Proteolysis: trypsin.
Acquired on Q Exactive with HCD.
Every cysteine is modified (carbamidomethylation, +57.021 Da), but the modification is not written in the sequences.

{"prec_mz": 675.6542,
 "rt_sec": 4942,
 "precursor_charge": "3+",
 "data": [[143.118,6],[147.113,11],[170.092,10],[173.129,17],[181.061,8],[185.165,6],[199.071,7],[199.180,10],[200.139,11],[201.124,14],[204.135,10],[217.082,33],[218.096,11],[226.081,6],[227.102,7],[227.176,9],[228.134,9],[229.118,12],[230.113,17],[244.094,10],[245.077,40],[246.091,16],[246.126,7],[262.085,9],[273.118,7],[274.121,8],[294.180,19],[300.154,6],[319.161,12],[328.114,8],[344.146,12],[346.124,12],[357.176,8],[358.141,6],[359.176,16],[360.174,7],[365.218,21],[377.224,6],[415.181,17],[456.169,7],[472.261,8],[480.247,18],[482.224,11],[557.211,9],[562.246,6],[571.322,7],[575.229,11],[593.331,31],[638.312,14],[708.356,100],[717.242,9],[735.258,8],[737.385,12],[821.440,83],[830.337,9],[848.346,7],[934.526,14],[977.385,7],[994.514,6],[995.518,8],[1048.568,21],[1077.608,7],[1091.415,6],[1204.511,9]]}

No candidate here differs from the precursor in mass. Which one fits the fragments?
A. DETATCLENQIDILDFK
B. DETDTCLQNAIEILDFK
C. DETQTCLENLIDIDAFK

Which one? C, DETQTCLENLIDIDAFK.

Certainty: confident, 99%
Annotated peaks:
708.356  y6
821.440  y7
245.077  b2
217.082  a2
593.331  y5
365.218  y3
1048.568  y9
294.180  y2
480.247  y4
415.181  int. DIDA
230.113  int. TQ
934.526  y8
201.124  int. ID-CO
229.118  int. ID
344.146  int. DID
346.124  b3
147.113  y1
575.229  b5
200.139  int. NL-CO
199.180  int. LI-CO
244.094  int. EN
1204.511  b10
830.337  b7-H2O
262.085  int. TC
228.134  int. NL
227.176  int. LI
717.242  b6-H2O
735.258  b6
274.121  int. CL
357.176  int. LEN
328.114  b3-H2O
246.126  int. CL-CO
848.346  b7
456.169  b4-H2O
977.385  b8
226.081  int. EN-H2O
300.154  int. IDA